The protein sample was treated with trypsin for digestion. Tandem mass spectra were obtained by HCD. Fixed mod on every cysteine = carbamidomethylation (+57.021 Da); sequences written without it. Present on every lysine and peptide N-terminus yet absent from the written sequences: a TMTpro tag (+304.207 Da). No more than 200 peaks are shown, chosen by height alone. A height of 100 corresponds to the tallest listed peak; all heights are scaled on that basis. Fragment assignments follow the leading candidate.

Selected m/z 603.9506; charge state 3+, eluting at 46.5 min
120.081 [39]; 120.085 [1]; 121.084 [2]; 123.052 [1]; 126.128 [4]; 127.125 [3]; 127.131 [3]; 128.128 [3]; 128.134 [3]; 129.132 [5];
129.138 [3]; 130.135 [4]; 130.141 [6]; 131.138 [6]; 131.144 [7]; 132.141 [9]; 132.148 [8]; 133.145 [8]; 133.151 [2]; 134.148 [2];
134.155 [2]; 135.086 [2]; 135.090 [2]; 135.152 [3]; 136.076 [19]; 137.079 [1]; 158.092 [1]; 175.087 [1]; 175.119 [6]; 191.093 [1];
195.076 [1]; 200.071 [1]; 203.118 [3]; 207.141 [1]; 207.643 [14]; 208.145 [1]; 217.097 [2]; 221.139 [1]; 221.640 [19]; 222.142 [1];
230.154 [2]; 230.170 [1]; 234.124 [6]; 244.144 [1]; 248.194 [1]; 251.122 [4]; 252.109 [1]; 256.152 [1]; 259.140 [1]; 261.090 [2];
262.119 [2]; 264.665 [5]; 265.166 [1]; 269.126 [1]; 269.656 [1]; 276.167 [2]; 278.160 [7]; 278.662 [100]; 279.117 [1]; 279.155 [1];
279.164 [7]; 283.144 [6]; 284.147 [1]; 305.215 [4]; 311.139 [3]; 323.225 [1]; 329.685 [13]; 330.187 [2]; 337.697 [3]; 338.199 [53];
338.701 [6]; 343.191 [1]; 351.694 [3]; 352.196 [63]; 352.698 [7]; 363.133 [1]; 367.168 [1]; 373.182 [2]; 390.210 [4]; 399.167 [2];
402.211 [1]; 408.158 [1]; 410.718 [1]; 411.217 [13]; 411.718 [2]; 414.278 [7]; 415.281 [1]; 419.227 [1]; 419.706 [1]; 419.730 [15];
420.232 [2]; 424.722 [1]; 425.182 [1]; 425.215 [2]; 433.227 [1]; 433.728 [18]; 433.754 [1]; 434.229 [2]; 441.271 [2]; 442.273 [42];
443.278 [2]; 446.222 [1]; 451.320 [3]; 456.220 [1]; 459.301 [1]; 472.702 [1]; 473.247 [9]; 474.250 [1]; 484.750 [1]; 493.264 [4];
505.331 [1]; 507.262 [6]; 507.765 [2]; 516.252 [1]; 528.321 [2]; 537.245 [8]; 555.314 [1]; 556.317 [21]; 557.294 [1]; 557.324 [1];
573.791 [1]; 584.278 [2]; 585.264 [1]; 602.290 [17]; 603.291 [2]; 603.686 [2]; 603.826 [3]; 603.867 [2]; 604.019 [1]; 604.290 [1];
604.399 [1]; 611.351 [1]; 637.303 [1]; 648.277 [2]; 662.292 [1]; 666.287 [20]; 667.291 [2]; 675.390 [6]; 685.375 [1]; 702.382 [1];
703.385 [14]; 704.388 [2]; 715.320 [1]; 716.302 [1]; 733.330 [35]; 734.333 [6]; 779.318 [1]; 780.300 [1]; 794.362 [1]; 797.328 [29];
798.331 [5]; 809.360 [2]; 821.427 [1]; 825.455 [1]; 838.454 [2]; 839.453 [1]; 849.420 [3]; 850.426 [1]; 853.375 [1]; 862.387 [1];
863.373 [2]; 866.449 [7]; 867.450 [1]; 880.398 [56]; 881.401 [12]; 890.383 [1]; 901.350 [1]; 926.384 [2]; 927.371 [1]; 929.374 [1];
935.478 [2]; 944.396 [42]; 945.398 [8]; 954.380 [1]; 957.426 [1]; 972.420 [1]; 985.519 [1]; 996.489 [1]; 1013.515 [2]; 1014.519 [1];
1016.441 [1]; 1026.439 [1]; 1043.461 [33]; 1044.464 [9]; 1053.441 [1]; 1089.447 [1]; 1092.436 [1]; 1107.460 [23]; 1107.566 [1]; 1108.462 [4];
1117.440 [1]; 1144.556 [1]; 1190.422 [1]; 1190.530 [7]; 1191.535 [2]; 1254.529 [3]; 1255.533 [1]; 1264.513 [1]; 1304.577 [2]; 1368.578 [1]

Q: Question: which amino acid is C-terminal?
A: Arginine, symbol R.

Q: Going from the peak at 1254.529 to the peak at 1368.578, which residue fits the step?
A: Taking the difference yields 114.049, in agreement with asparagine (N), residue mass 114.043.

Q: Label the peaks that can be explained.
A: 278.662 -> b2 2+ | 352.196 -> b3 2+ | 880.398 -> y7-CH4SO | 944.396 -> y7 | 442.273 -> b1 | 120.081 -> F immonium | 733.330 -> y6-CH4SO | 1043.461 -> y8-CH4SO | 797.328 -> y6 | 1107.460 -> y8 | 556.317 -> b2 | 666.287 -> y5 | 221.640 -> b1 2+ | 136.076 -> Y immonium | 433.728 -> b4 2+ | 602.290 -> y5-CH4SO | 703.385 -> b3 | 881.401 -> y7-CH4SO M+1 | 132.141 -> tag reporter | 473.247 -> y4-CH4SO | 1044.464 -> y8-CH4SO M+1 | 133.145 -> tag reporter | 537.245 -> y4 | 132.148 -> tag reporter | 945.398 -> y7 M+1 | 866.449 -> b4 | 352.698 -> b3 2+ M+1 | 279.164 -> b2 2+ M+1 | 414.278 -> a1 | 1190.530 -> y9-CH4SO | 131.144 -> tag reporter | 130.141 -> tag reporter | 131.138 -> tag reporter | 507.262 -> b5 2+ | 283.144 -> int FY-CO | 734.333 -> y6-CH4SO M+1 | 175.119 -> y1 | 234.124 -> int NF-CO | 675.390 -> a3 | 129.132 -> tag reporter | 798.331 -> y6 M+1 | 130.135 -> tag reporter | 126.128 -> tag reporter | 1108.462 -> y8 M+1 | 390.210 -> y3 | 251.122 -> int FM-CO | 305.215 -> intact tag | 1254.529 -> y9 | 311.139 -> int FY | 127.131 -> tag reporter | 128.134 -> tag reporter | 129.138 -> tag reporter | 128.128 -> tag reporter | 127.125 -> tag reporter | 849.420 -> b4-NH3 | 135.152 -> tag reporter | 443.278 -> b1 M+1 | 704.388 -> b3 M+1 | 838.454 -> a4 | 134.148 -> tag reporter | 133.151 -> tag reporter | 648.277 -> y5-H2O | 276.167 -> y2 | 1013.515 -> b5 | 528.321 -> a2 | 603.291 -> y5-CH4SO M+1 | 809.360 -> b10-H2O 2+ | 121.084 -> F immonium M+1 | 134.155 -> tag reporter | 926.384 -> y7-H2O | 667.291 -> y5 M+1 | 262.119 -> int NF | 434.229 -> b4 2+ M+1 | 1191.535 -> y9-CH4SO M+1 | 425.215 -> b4-NH3 2+ | 261.090 -> int ME | 1304.577 -> y10-CH4SO | 507.765 -> b5 2+ M+1 | 399.167 -> y6 2+ | 373.182 -> y3-NH3 | 279.117 -> int FM | 779.318 -> y6-H2O | 637.303 -> b7 2+ | 425.182 -> int NFY | 472.702 -> y7 2+ | 222.142 -> b1 2+ M+1 | 867.450 -> b4 M+1 | 927.371 -> y7-NH3 | 1089.447 -> y8-H2O | 1368.578 -> y10 | 1255.533 -> y9 M+1 | 474.250 -> y4-CH4SO M+1 | 363.133 -> int M[Oxidation]NT | 259.140 -> y2-NH3 | 985.519 -> a5 | 1014.519 -> b5 M+1 | 780.300 -> y6-NH3 | 415.281 -> a1 M+1 | 557.324 -> b2 M+1 | 408.158 -> int FME | 343.191 -> b3-H2O 2+ | 158.092 -> y1-NH3 | 996.489 -> b5-NH3 | 137.079 -> Y immonium M+1 | 284.147 -> int FY-CO M+1 | 269.126 -> y4 2+ | 850.426 -> b4-NH3 M+1 | 424.722 -> b4-H2O 2+ | 269.656 -> b2-H2O 2+ | 367.168 -> y6-CH4SO 2+ | 685.375 -> b3-H2O | 839.453 -> a4 M+1 | 1144.556 -> b6

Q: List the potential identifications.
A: HNFYFMEM[Oxidation]NTR
Match confidence: confident
Other candidates: none close

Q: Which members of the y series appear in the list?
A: y1, y2, y3, y4, y5, y6, y7, y8, y9 and y10.

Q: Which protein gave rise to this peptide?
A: Methylcrotonoyl-CoA carboxylase subunit alpha, mitochondrial (Mccc1, Q99MR8), residues 325 to 335.

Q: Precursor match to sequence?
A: Theoretical m/z = 603.9506, thus error = 0.0 ppm.

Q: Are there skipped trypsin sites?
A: None present.